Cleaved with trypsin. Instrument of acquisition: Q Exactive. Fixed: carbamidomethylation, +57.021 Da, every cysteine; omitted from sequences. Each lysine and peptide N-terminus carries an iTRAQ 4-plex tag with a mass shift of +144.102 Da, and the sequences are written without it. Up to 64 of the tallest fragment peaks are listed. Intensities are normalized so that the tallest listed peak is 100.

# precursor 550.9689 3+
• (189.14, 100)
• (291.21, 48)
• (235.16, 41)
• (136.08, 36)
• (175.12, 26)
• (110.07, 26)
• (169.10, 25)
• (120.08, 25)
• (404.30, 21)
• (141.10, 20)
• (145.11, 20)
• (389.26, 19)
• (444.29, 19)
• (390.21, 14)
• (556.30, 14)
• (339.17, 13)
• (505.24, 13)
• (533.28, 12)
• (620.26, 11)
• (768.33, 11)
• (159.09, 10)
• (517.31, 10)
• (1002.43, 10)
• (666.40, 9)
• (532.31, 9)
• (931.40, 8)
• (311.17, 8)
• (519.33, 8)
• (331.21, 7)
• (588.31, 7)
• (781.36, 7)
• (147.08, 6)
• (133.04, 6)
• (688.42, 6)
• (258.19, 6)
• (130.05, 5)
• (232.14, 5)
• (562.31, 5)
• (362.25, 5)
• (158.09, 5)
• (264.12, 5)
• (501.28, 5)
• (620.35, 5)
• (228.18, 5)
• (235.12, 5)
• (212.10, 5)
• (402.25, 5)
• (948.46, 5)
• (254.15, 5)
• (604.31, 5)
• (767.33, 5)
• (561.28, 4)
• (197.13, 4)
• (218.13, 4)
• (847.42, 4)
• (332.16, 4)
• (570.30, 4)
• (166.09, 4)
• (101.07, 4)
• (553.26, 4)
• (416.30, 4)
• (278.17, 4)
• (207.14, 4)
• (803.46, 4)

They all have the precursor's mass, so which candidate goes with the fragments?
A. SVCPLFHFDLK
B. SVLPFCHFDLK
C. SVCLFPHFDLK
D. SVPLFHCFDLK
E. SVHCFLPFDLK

Which one? B, SVLPFCHFDLK. Matched b and y ions stand at 8 for A, 10 for B, 7 for C, 7 for D and 6 for E.

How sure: 0.99
Annotated peaks: 291.21 -> y1, 110.07 -> immonium H, 120.08 -> immonium F, 404.30 -> y2, 145.11 -> cleaved tag, 444.29 -> b3, 666.40 -> y4, 519.33 -> y3, 331.21 -> b2, 133.04 -> immonium C(cam), 688.42 -> b5, 232.14 -> b1, 604.31 -> y8 2+, 416.30 -> a3, 803.46 -> y5